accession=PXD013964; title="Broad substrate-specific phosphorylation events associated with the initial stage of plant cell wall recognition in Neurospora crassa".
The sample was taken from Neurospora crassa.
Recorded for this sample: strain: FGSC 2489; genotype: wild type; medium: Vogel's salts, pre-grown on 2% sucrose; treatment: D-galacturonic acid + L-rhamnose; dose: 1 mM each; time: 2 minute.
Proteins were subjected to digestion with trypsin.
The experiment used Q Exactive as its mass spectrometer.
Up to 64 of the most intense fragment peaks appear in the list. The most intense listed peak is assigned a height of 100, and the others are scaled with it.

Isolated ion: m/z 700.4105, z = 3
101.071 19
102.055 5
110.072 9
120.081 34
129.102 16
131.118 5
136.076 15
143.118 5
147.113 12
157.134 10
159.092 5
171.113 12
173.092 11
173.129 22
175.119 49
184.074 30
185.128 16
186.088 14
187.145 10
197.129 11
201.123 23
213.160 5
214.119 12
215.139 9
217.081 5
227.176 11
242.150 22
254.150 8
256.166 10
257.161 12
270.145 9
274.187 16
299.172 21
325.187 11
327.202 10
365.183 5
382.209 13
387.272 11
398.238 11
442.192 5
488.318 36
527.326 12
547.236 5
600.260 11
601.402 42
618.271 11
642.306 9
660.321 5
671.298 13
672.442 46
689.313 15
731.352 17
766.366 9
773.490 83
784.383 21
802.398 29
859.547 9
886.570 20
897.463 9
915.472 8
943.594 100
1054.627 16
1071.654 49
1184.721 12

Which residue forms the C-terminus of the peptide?
Arginine, written R.

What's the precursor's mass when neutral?
The m/z less the proton mass (1.00728), all multiplied by 3, is 2098.210 Da.

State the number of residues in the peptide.
Residue count: 21.

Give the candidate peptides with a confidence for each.
ISSETAAAALLQGLTALTLVR (prob. 99%)

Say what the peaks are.
101.071 = imm(Q) | 102.055 = imm(E) | 143.118 = internal-GL-CO | 157.134 = internal-AL-CO | 171.113 = internal-GL | 173.092 = internal-TA | 173.129 = a2 | 175.119 = y1 | 185.128 = internal-AL | 186.088 = internal-QG | 187.145 = internal-LT-CO | 197.129 = internal-LT-H2O | 201.123 = b2 | 213.160 = internal-LV | 214.119 = internal-AAA | 215.139 = internal-LT | 217.081 = internal-SE | 227.176 = internal-LL | 242.150 = internal-LQ | 256.166 = internal-AAL | 257.161 = y2-NH3 | 270.145 = b3-H2O | 274.187 = y2 | 299.172 = internal-LQG | 327.202 = internal-AAAL | 387.272 = y3 | 488.318 = y4 | 527.326 = y10-H2O++ | 601.402 = y5 | 642.306 = b7-H2O | 660.321 = b7 | 672.442 = y6 | 731.352 = b8 | 773.490 = y7 | 784.383 = b9-H2O | 802.398 = b9 | 886.570 = y8 | 897.463 = b10-H2O | 915.472 = b10 | 943.594 = y9 | 1054.627 = y10-NH3 | 1071.654 = y10 | 1184.721 = y11

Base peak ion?
Assignment for m/z 943.594: y9, i.e. the last 9 residues (GLTALTLVR), charge 1+.